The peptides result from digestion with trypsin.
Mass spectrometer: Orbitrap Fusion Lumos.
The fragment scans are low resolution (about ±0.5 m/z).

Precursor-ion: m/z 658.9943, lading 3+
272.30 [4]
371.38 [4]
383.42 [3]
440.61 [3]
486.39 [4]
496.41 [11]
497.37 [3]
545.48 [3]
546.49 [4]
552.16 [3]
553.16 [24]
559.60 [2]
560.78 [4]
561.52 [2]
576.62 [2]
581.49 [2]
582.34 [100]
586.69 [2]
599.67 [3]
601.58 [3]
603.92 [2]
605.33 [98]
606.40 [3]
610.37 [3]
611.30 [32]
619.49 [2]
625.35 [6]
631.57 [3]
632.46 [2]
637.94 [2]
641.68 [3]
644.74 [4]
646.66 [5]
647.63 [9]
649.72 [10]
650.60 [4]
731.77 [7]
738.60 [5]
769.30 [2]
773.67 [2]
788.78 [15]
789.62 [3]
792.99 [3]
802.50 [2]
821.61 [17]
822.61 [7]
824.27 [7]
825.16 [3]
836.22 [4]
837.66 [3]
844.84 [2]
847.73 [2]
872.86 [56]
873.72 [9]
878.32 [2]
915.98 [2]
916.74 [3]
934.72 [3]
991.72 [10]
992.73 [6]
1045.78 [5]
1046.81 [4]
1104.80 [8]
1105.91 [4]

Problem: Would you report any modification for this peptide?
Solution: No, none.

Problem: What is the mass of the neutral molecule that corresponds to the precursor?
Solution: 1973.961 Da, i.e. (m/z − 1.00728) × 3.

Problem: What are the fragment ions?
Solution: y4 at 496.41 | y5 +E at 625.35 | y6 +L at 738.60 | y7 +V at 837.66 | y14++ at 788.78 | y15++ +A at 824.27 | y16++ +P at 872.86 | y16+++ at 582.34 | y17+++ +S at 611.30 | y9-H2O at 991.72 | y17-H2O+++ at 605.33 | y9-H2O isotope at 992.73

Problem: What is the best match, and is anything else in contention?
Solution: SGSPANFAAYTAVLEPHSR
Conf.: 99%

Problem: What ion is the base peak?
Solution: The ion y16+++ accounts for m/z 582.34: the last 16 residues (PANFAAYTAVLEPHSR), charge 3+.